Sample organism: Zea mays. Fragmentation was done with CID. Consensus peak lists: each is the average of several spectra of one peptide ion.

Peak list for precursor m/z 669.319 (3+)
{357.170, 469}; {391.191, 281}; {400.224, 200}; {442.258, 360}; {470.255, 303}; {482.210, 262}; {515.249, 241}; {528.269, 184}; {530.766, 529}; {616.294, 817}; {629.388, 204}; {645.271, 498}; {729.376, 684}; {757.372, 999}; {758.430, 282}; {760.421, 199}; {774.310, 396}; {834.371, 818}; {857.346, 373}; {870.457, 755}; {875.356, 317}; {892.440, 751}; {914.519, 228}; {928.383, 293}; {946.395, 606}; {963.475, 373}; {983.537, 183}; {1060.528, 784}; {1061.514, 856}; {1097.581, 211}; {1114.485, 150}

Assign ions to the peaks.
400.224 (y3); 482.210 (b4); 515.249 (y4); 530.766 (y9 2+); 616.294 (y5); 645.271 (b5); 729.376 (y6); 774.310 (b6); 857.346 (b7-H2O); 875.356 (b7); 892.440 (y7); 928.383 (b8-H2O); 946.395 (b8); 963.475 (y8); 1060.528 (y9); 1061.514 (y9 M+1); 1114.485 (b10)

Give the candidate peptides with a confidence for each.
HAC[Carbamidomethyl]LYETAPAYLTDQPR (confident)

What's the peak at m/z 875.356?
The ion b7 gives the peak at m/z 875.356; it corresponds to the first 7 residues (HACLYET), charge 1+.

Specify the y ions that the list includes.
y3, y4, y5, y6, y7, y8 and y9.

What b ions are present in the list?
b4, b5, b6, b7, b8 and b10.